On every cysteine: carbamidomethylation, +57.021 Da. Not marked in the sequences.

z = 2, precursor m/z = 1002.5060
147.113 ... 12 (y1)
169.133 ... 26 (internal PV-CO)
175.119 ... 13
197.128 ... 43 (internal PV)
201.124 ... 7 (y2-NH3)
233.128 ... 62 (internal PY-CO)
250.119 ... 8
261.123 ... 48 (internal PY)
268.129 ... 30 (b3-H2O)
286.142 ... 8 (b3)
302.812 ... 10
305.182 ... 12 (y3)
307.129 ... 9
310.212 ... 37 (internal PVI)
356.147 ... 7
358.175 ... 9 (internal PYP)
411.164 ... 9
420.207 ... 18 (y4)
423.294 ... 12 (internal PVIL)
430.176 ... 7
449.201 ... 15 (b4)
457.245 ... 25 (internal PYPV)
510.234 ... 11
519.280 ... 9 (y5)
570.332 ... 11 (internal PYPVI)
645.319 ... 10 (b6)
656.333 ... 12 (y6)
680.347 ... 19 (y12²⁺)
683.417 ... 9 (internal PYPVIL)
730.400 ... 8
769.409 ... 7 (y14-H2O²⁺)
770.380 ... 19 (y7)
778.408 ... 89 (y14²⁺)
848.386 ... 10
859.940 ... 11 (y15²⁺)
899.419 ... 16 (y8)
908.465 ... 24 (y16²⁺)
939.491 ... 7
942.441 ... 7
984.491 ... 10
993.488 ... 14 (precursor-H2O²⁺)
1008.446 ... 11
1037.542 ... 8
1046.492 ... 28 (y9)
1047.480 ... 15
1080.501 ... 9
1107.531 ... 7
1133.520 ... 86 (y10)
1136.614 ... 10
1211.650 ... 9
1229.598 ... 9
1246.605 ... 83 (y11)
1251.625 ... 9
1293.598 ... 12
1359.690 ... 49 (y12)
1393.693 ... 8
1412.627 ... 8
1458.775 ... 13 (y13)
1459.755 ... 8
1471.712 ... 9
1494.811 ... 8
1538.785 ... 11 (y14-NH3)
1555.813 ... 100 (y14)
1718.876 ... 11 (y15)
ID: TSPYPVILSFENHVDSAK
Estimated probability: 99%
Other contenders: n/a
Modifications: none; Theoretical neutral mass: 2003.0000 Da; Precursor mass error: -1.3 ppm; Protein match: 1-phosphatidylinositol 4,5-bisphosphate phosphodiesterase beta-3 (Plcb3, P51432); Protein positions: 403-420; Protein's organism: Mus musculus; Order not fixed by the main ion series: T1-S2, S16-A17

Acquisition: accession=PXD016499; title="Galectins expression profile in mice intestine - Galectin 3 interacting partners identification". Organism: Mus musculus. Experimental condition: strain: C57BL/6; material: jejunum enterocytes. Cleaved with trypsin. The data were collected using HCD fragmentation.